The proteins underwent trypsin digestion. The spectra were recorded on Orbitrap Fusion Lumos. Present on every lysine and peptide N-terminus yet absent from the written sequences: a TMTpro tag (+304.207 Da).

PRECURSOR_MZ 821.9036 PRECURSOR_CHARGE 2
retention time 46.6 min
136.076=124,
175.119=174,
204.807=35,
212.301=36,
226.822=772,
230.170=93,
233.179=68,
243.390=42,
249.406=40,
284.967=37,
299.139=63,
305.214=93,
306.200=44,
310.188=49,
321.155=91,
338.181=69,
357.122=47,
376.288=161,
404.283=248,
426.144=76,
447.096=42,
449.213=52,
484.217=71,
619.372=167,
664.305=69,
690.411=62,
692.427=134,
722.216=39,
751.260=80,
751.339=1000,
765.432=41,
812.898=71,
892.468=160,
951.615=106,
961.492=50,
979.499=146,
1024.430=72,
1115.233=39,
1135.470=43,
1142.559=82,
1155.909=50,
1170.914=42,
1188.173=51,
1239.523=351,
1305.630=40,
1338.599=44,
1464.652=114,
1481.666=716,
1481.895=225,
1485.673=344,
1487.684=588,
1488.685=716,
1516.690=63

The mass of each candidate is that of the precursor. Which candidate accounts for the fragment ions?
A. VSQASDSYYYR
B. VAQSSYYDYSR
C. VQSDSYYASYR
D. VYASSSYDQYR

A, which is VSQASDSYYYR.

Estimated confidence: 99%
Labelled peaks: 136.08 [imm. Y] | 175.12 [y1] | 305.21 [cleaved tag] | 321.16 [y2-NH3] | 338.18 [y2] | 376.29 [a1] | 404.28 [b1] | 484.22 [y3-NH3] | 619.37 [b3] | 664.31 [y4] | 690.41 [b4] | 751.34 [y5] | 812.90 [parent-H2O++] | 892.47 [b6] | 961.49 [b7-H2O] | 979.50 [b7] | 1024.43 [y8] | 1135.47 [y9-NH3] | 1142.56 [b8] | 1239.52 [y10] | 1305.63 [b9]